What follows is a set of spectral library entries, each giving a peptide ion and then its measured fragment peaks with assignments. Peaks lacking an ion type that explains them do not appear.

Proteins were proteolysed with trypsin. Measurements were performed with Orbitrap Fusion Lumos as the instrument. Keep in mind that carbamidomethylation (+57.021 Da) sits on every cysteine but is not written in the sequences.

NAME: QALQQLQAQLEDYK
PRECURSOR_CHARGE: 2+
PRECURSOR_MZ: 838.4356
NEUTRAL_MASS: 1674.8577
#Ion m/z	rel. int.	ion
101.071	38	a1
129.102	26	y1-H2O
130.086	16	y1-NH3
136.076	20	imm(Y)
147.113	38	y1
172.108	48	a2
182.092	37	b2-H2O
183.076	18	b2-NH3
200.103	79	b2
214.155	11	internal LQ-CO
242.149	65	internal LQ
257.124	25	internal QQ
295.176	17	b3-H2O
296.160	52	b3-NH3
310.176	100	y2
313.186	93	b3
328.161	18	internal QAQ
358.160	21	internal LED
370.208	35	internal LQQ
407.192	13	y3-H2O
423.235	27	b4-H2O
424.218	52	b4-NH3
425.203	45	y3
441.244	38	b4
486.220	10	internal QLED
536.237	18	y4-H2O
551.293	25	b5-H2O
552.276	56	b5-NH3
554.244	40	y4
569.304	11	b5
664.381	11	b6-H2O
665.360	21	b6-NH3
667.326	55	y5
777.377	11	y6-H2O
778.364	22	y6-NH3
792.431	20	b7-H2O
795.384	19	y6
866.424	56	y7
977.457	33	y8-NH3
991.533	14	b9-H2O
994.482	29	y8
1107.567	36	y9
1218.594	18	y10-NH3
1235.620	11	y10
1346.656	11	y11-NH3
1348.689	9	b12-H2O
Estimated confidence: 99%

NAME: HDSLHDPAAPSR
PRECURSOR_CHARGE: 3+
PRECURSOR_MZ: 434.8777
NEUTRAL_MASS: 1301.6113
#Ion m/z	rel. int.	ion
110.071	73	imm(H)
141.102	7	internal PA-CO
158.092	2	y1-NH3
169.097	7	internal PA
175.119	14	y1
185.092	4	internal PS
213.087	2	internal DP
235.082	2	b2-H2O
240.133	5	internal PAA
253.093	28	b2
284.123	2	internal DPA
322.113	6	b3-H2O
340.124	13	b3
342.176	14	y3-NH3
344.147	2	b6-H2O^2
359.203	20	y3
366.177	2	internal LHD
413.213	4	y4-NH3
425.212	11	a4
430.240	24	y4
437.191	1	b8^2
453.208	42	b4
501.277	34	y5
562.271	22	a5
580.321	2	y6-H2O
581.307	4	y6-NH3
590.267	30	b5
598.329	100	y6
705.292	50	b6
713.356	5	y7
802.346	6	b7
Estimated confidence: 99%